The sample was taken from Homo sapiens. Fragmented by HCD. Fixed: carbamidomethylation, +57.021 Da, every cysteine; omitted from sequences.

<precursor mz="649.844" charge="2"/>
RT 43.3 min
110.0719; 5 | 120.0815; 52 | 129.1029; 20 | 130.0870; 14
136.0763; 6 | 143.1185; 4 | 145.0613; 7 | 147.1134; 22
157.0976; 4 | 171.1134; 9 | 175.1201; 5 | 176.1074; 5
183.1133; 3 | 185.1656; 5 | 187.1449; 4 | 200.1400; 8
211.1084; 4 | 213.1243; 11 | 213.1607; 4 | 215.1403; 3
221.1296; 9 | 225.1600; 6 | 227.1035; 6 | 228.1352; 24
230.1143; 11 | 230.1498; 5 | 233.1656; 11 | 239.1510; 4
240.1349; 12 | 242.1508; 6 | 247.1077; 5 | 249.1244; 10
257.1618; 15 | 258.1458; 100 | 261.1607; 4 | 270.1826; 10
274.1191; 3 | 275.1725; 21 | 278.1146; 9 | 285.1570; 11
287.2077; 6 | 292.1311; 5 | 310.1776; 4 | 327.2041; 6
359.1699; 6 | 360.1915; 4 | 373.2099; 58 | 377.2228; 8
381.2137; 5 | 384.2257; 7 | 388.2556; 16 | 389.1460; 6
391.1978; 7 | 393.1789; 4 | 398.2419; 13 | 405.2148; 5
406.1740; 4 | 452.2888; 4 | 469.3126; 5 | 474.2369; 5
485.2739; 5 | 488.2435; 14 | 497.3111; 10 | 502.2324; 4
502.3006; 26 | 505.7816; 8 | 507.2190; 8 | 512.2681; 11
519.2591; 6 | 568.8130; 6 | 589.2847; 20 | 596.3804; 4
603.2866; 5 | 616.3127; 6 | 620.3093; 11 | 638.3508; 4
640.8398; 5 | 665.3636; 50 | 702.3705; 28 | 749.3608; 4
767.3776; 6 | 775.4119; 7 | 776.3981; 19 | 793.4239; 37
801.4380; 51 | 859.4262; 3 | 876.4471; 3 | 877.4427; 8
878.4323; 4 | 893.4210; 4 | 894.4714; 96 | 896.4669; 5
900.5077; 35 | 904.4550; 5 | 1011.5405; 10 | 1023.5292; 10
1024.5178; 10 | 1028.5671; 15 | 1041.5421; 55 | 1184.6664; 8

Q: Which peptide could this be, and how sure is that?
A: SGLFTQYNIQK - 99%

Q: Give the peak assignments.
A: 147.11 -> y1 +K; 275.17 -> y2 +Q; 388.26 -> y3 +I; 502.30 -> y4 +N; 665.36 -> y5 +Y; 793.42 -> y6 +Q; 894.47 -> y7 +T; 1041.54 -> y8 +F; 145.06 -> b2 +SG; 258.15 -> b3 +L; 405.21 -> b4 +F; 1024.52 -> b9; 129.10 -> y1-H2O; 130.09 -> y1-NH3; 257.16 -> y2-H2O; 485.27 -> y4-NH3; 776.40 -> y6-NH3; 877.44 -> y7-NH3; 1023.53 -> y8-H2O; 512.27 -> y8-H2O++; 568.81 -> y9-H2O++; 240.13 -> b3-H2O; 616.31 -> b6-H2O; 893.42 -> b8-H2O; 230.15 -> a3; 377.22 -> a4; 640.84 -> prec-H2O++; 143.12 -> GL-CO internal; 171.11 -> GL internal; 200.14 -> NI-CO internal; 221.13 -> FT-CO internal; 228.14 -> NI internal; 230.11 -> TQ internal; 233.17 -> LF-CO internal; 242.15 -> IQ internal; 249.12 -> FT internal; 261.16 -> LF internal; 278.11 -> YN internal; 292.13 -> QY internal; 391.20 -> YNI internal; 393.18 -> TQY internal; 406.17 -> QYN internal; 507.22 -> TQYN internal; 519.26 -> QYNI internal; 120.08 -> imm(F); 136.08 -> imm(Y)

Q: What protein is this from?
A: Lysine-specific demethylase 4A (KDM4A, O75164), residues 79 to 89 (shared; other genes: 2).

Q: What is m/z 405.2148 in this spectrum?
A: The peak at m/z 405.2148 is the ion b4, which here means the first 4 residues (SGLF), charge 1+.

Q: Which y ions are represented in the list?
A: y1, y2, y3, y4, y5, y6, y7 and y8.